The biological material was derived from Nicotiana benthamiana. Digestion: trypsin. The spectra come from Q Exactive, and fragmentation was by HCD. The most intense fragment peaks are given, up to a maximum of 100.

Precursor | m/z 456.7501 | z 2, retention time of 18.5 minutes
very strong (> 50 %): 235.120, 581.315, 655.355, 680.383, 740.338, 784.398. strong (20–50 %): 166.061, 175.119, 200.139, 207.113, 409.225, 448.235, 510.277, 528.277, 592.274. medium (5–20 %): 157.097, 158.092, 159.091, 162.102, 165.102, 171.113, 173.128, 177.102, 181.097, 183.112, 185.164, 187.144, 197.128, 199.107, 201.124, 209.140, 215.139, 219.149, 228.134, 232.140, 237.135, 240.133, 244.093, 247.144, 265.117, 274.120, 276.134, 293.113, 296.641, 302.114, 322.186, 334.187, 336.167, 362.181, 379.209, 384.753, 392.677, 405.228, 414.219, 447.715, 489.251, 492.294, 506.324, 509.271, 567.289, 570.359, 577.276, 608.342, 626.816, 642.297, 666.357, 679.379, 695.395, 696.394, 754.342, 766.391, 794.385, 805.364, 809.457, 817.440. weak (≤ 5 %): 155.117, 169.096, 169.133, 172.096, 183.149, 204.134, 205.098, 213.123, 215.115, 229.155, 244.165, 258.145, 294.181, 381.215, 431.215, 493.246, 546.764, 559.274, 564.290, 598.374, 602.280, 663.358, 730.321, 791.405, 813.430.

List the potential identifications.
#1 KEYLFGR 99%

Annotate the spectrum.
175.12 y1+, 232.14 y2+, 379.21 y3+, 492.29 y4+, 655.36 y5+, 784.40 y6+, 258.15 b2+, 158.09 y1-NH3+, 215.12 y2-NH3+, 362.18 y3-NH3+, 766.39 y6-H2O+, 240.13 b2-H2O+, 448.24 prec-NH3++

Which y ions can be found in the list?
y1, y2, y3, y4, y5 and y6.

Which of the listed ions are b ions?
b2.

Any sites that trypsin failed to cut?
Cleavage did not occur after K1; the total is 1.

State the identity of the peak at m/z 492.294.
The ion y4+ gives the peak at m/z 492.294; it corresponds to the last 4 residues (LFGR), charge 1+.